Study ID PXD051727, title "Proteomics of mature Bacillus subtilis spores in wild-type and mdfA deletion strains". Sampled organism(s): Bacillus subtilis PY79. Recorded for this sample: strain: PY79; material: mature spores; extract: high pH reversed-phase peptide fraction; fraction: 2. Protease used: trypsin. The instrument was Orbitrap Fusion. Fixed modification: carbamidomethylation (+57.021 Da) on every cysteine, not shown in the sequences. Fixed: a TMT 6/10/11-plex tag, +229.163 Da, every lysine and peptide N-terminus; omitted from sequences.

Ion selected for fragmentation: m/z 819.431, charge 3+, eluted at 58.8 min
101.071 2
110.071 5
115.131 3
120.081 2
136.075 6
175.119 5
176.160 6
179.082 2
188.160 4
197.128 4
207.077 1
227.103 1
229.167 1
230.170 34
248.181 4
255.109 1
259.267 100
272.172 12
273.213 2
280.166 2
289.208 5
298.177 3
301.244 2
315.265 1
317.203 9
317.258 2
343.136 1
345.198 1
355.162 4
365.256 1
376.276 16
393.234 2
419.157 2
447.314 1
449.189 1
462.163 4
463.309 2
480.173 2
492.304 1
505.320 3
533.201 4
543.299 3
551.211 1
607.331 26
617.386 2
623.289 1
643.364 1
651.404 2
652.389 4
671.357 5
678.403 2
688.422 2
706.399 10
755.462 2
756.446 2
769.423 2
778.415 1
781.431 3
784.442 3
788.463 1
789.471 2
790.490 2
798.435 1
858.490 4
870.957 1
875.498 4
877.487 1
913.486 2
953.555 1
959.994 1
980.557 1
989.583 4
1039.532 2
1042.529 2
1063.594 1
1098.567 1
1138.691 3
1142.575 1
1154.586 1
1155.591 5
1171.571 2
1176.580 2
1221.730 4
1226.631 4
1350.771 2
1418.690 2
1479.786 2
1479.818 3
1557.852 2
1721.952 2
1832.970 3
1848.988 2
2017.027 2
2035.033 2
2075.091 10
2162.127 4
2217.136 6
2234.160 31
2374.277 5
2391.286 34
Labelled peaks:
immonium Q 101.071
immonium F 120.081
cleaved tag 230.170
a1 289.208
b1 317.203
y1 376.276
y2 505.320
b3 543.299
y6²⁺ 643.364
y3 652.389
b4 671.357
a5 756.446
y4 781.431
b5 784.442
b6 913.486
b7 1042.529
y5 1138.691
b8 1171.571
y6-CH4SO 1221.730
y7-CH4SO 1350.771
y8-CH4SO 1479.818
b13-CH4SO 2017.027
ID: SPEQIEEEM[+15.9949]KEFEK
Certainty: fairly high
Chemical formula: C99[13C]12H177N20[15N]3O36S
Monoisotopic mass: 2455.2761 Da
Explained intensity: 22%
Protein match: Carboxylesterase (est, O32232)
Precursor neutral mass: 2455.271 Da
Residues whose order the peaks leave open: P2-E3